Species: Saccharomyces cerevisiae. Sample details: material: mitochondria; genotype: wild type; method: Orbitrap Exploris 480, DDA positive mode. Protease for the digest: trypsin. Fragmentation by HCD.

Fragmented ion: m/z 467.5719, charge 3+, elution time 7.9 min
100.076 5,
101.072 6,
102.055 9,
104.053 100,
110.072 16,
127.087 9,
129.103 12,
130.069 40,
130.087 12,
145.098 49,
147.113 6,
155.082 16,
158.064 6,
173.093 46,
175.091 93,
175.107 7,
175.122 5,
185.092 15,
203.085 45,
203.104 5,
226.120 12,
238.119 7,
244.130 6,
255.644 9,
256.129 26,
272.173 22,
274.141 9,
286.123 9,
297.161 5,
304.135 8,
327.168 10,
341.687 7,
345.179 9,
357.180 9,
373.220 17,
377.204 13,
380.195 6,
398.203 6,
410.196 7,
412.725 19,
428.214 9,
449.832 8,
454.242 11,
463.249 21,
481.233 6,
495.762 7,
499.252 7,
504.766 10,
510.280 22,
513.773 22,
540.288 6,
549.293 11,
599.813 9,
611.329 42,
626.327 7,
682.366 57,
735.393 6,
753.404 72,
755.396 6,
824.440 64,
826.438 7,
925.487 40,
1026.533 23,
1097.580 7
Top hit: MATATTAAATHTPR
ID confidence: confident, 99%
Modified residues: none; Monoisotopic mass: 1399.6878 Da; Intensity explained: 83%; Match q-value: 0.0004; Taxon: Saccharomyces cerevisiae; Observed mass: 1399.694 Da; Peptide ends: one end was not made by the enzyme; Residues the ladder does not order: M1-A2
Labelled peaks:
100.076 5 none,
101.072 6 none,
102.055 9 none,
104.053 100 Imm-M,
110.072 16 Imm-H,
127.087 9 none,
129.103 12 none,
130.069 40 none,
130.087 12 none,
145.098 49 int(AT-CO),
147.113 6 none,
155.082 16 int(AT-H2O),
158.064 6 none,
173.093 46 int(AT),
175.091 93 a2,
175.107 7 int(TT-CO),
175.122 5 y1,
185.092 15 int(TT-H2O),
203.085 45 b2,
203.104 5 int(TT),
226.120 12 int(ATA-H2O),
238.119 7 none,
244.130 6 int(ATA),
255.644 9 y4 2+,
256.129 26 int(TAT-H2O),
272.173 22 y2,
274.141 9 int(TAT),
286.123 9 b3-H2O,
297.161 5 y5-H2O 2+,
304.135 8 b3,
327.168 10 none,
341.687 7 y6 2+,
345.179 9 int(ATAT),
357.180 9 none,
373.220 17 y3,
377.204 13 y7 2+,
380.195 6 none,
398.203 6 none,
410.196 7 none,
412.725 19 y8 2+,
428.214 9 none,
449.832 8 none,
454.242 11 y9-H2O 2+,
463.249 21 y9 2+,
481.233 6 none,
495.762 7 none,
499.252 7 none,
504.766 10 y10-H2O 2+,
510.280 22 y4,
513.773 22 y10 2+,
540.288 6 y11-H2O 2+,
549.293 11 y11 2+,
599.813 9 y12 2+,
611.329 42 y5,
626.327 7 y13-H2O 2+,
682.366 57 y6,
735.393 6 y7-H2O,
753.404 72 y7,
755.396 6 none,
824.440 64 y8,
826.438 7 none,
925.487 40 y9,
1026.533 23 y10,
1097.580 7 y11